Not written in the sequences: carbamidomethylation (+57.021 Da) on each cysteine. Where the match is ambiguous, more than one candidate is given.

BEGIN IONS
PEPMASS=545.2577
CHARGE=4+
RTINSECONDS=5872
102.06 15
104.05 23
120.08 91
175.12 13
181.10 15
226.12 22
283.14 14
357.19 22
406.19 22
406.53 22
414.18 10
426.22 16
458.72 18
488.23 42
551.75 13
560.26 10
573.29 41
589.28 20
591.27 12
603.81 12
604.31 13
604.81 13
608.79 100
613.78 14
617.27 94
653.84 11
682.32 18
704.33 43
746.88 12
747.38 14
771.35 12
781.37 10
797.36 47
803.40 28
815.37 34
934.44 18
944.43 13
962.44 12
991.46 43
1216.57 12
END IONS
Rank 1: RAEMEPTFPQGMVMFNHR
Estimated confidence: very strong, 99%
Other candidates: none close
PTMs: none
Chemical formula: C94H144N28O26S3
Error: +2.2 ppm
Intensity explained: 87%
From protein: Zinc finger protein 281 (ZNF281, Q9Y2X9)
Position in protein: 39-56
Interpreted peaks: y10²⁺ = 608.79 | b5 = 617.27 | Imm-F = 120.08 | b7-H2O = 797.36 | y8 = 991.46 | y5 = 704.33 | b4 = 488.23 | y4 = 573.29 | b7 = 815.37 | y6 = 803.40 | Imm-M = 104.05 | y10³⁺+i = 406.53 | int. PQ = 226.12 | y10³⁺ = 406.19 | b3 = 357.19 | a5 = 589.28 | y7 = 934.44 | y11²⁺ = 682.32 | y3 = 426.22 | Imm-E = 102.06 | int. PQG = 283.14 | b11-H2O²⁺ = 613.78 | y9-NH3²⁺ = 551.75 | y1 = 175.12 | b8-H2O = 944.43 | b8 = 962.44 | y10 = 1216.57 | int. PQGM = 414.18 | y9²⁺ = 560.26 | y13²⁺ = 781.37

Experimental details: Taxon: Homo sapiens. Sample details: strain: U2OS; material: cells; extract: SUMO-modified peptides enriched; method: Q Exactive HF, unfractionated; fraction: unfractionated. Proteolysis was carried out with trypsin. Precursor fragmentation: HCD.